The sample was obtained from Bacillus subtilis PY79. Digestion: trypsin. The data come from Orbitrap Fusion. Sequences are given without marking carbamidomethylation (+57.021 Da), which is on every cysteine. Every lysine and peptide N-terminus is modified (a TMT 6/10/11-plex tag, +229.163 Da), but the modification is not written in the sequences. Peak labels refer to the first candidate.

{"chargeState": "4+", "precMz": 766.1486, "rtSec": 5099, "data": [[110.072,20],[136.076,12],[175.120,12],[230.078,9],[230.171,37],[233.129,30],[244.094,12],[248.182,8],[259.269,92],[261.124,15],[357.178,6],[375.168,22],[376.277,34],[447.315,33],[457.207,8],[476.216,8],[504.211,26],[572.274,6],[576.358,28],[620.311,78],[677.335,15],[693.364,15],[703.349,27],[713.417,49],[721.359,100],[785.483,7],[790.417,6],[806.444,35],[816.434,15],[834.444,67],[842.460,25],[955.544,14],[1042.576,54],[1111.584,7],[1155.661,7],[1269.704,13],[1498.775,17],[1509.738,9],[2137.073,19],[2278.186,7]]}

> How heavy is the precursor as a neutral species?
Subtract 1.00728 from the m/z and multiply the result by 4: 3060.565 Da.

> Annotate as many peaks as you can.
y1 +K at 376.277; y2 +A at 447.315; y3 +E at 576.358; y4 +H at 713.417; y5 +E at 842.460; y6 +L at 955.544; y7 +S at 1042.576; y8 +I at 1155.661; y9 +N at 1269.704; y11 +ND at 1498.775; b4 at 620.311; b5 +T at 721.359; b6 +I at 834.444; b5-H2O at 703.349; b6-H2O at 816.434; a5 at 693.364; a6 at 806.444; int(ND) at 230.078; int(PY-CO) at 233.129; int(NE) at 244.094; int(PY) at 261.124; int(NEI) at 357.178; int(PYN) at 375.168; int(LNDN) at 457.207; int(PYNE) at 504.211; immonium H at 110.072; immonium Y at 136.076; tag ion at 230.171

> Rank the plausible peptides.
STSDTIPYNEILNDNISLEHEAK, firm

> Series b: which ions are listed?
b4, b5 and b6.

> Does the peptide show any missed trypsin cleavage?
No.